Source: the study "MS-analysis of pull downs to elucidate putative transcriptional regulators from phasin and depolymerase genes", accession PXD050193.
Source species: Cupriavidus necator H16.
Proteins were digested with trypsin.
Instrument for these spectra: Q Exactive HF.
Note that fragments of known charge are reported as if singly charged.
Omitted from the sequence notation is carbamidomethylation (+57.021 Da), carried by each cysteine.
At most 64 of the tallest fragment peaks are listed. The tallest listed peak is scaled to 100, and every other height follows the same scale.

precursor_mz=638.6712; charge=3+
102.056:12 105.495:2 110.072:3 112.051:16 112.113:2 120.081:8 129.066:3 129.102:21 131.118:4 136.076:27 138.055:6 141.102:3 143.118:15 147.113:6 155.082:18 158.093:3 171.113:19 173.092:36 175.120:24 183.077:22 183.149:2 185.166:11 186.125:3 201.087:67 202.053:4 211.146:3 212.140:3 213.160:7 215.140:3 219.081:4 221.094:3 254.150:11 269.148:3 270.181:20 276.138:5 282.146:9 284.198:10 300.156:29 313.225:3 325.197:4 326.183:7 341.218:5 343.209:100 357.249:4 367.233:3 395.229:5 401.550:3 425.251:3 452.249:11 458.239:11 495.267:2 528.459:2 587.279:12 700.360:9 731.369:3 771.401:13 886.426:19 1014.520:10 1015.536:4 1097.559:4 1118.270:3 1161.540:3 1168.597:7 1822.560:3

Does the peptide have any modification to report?
Yes, specifically oxidation on M9.

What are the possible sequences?
EAVLGLVAM[Oxidation]KDALEDPAR, 0.99

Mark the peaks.
a1+ = 102.056, int. AV-CO = 143.118, y1-NH3+ = 158.093, int. AV = 171.113, a2+ = 173.092, y1+ = 175.120, b2-H2O+ = 183.077, int. VL-CO = 185.166, b2+ = 201.087, int. VL = 213.160, int. AM[Oxidation] = 219.081, int. VLG = 270.181, int. M[Oxidation]K = 276.138, b3-H2O+ = 282.146, int. AVL = 284.198, b3+ = 300.156, y3-H2O+ = 325.197, y3-NH3+ = 326.183, int. AVLG = 341.218, y3+ = 343.209, b4-H2O+ = 395.229, b5-H2O+ = 452.249, y4+ = 458.239, y5+ = 587.279, y6+ = 700.360, y7+ = 771.401, y8+ = 886.426, y9+ = 1014.520, y10-CH4SO+ = 1097.559, y11-CH4SO+ = 1168.597

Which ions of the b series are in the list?
b2 and b3.

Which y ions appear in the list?
y1, y3, y4, y5, y6, y7, y8 and y9.

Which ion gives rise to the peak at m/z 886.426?
Assignment for m/z 886.426: y8+, i.e. the last 8 residues (DALEDPAR), charge 1+.

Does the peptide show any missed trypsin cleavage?
Yes, 1; the enzyme did not cut after K10.